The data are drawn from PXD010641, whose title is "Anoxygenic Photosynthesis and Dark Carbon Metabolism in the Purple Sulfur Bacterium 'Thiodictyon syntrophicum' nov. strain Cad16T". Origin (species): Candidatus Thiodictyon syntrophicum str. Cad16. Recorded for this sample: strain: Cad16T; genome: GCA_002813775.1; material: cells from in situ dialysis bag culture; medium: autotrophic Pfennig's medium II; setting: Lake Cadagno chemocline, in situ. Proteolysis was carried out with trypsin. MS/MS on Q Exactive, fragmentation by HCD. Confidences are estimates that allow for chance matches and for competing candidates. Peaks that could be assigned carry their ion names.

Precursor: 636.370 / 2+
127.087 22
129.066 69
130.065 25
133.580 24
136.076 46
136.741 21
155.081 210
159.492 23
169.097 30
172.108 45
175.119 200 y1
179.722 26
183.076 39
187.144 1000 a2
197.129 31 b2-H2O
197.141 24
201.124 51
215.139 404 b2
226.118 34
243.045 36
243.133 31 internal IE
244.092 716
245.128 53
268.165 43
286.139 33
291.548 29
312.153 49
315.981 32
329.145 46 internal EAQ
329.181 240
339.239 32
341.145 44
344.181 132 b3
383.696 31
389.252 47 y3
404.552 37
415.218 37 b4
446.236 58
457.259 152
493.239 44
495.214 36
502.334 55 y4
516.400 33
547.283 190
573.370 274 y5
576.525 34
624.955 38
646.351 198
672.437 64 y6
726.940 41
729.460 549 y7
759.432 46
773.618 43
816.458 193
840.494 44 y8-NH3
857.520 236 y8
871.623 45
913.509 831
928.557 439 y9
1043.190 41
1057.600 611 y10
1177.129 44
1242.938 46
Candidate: TIEAQGVALTLR
Estimated probability: 99%
Modifications: none; Chemical formula: C55H98N16O18; Intensity explained: 50%; Bond coverage: 9 of 11; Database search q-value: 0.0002; Protein match: Uncharacterized protein (THSYN_07290, A0A2K8U5E7); Location: 219-230; Species: Candidatus Thiodictyon
Likely co-fragmented peptide: AGDLPGLVTAAER (2+, m/z 635.34): 129.07 is b2, 244.09 is b3, 446.24 is y4, 547.28 is y5, 646.35 is y6, 759.43 is y7, 816.46 is y8, 913.51 is y9